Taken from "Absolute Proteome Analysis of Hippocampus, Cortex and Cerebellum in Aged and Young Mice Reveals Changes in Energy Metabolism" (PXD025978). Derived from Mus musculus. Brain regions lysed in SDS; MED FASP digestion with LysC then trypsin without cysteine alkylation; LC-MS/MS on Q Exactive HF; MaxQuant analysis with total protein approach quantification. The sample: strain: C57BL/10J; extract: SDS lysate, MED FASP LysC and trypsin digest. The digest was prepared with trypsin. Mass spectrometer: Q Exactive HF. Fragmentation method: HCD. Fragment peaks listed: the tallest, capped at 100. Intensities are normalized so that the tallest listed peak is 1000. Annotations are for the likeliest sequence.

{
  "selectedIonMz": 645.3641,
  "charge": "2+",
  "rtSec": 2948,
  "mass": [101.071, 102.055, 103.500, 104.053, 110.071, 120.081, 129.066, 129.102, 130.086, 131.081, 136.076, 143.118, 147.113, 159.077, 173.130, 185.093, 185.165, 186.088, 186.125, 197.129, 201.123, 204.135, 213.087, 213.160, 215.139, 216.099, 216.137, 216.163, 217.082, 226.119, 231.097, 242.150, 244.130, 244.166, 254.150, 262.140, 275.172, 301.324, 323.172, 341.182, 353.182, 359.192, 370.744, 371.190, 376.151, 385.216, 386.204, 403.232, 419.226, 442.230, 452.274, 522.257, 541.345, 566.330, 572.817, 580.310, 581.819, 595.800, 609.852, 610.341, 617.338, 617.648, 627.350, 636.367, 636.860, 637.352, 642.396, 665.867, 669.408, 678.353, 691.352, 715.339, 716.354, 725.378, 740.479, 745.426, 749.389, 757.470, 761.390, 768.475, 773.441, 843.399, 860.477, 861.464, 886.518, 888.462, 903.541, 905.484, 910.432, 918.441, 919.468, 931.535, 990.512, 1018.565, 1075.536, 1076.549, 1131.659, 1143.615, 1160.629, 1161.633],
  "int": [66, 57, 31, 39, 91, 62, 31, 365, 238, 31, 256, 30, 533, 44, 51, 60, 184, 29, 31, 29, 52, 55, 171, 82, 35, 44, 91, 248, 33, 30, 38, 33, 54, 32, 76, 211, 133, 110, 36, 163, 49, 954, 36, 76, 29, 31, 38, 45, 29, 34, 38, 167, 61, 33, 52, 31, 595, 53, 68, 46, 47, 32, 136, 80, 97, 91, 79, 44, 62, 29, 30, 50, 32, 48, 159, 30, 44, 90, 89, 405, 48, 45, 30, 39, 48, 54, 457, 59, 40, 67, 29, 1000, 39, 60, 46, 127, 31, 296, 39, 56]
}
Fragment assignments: 101.071 is int AG-CO, 129.066 is int AG, 129.102 is y1-H2O+, 130.086 is y1-NH3+, 131.081 is a2+, 136.076 is immonium Y, 147.113 is y1+, 159.077 is b2+, 173.130 is int SL-CO, 185.093 is int PD-CO, 201.123 is int SL, 213.087 is int PD, 244.130 is y2-H2O+, 244.166 is a3+, 254.150 is b3-H2O+, 262.140 is y2+, 341.182 is y3-H2O+, 359.192 is y3+, 376.151 is int YPD, 522.257 is y4+, 541.345 is b5+, 566.330 is y10++, 609.852 is y11++, 636.367 is prec-H2O++, 636.860 is prec-NH3++, 669.408 is b7+, 678.353 is y6+, 740.479 is a8+, 749.389 is y7+, 768.475 is b8+, 888.462 is y8-NH3+, 903.541 is a9+, 905.484 is y8+, 931.535 is b9+, 1018.565 is y9+, 1131.659 is y10+, 1143.615 is b11+
What it could be:
  ASLLRAGVYPDK (confident, 99%)
Precursor error: -0.2 ppm; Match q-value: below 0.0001; From protein: Dynamin-3 (Dnm3, Q8BZ98); Protein's organism: Mus musculus; Observed mass: 1288.714 Da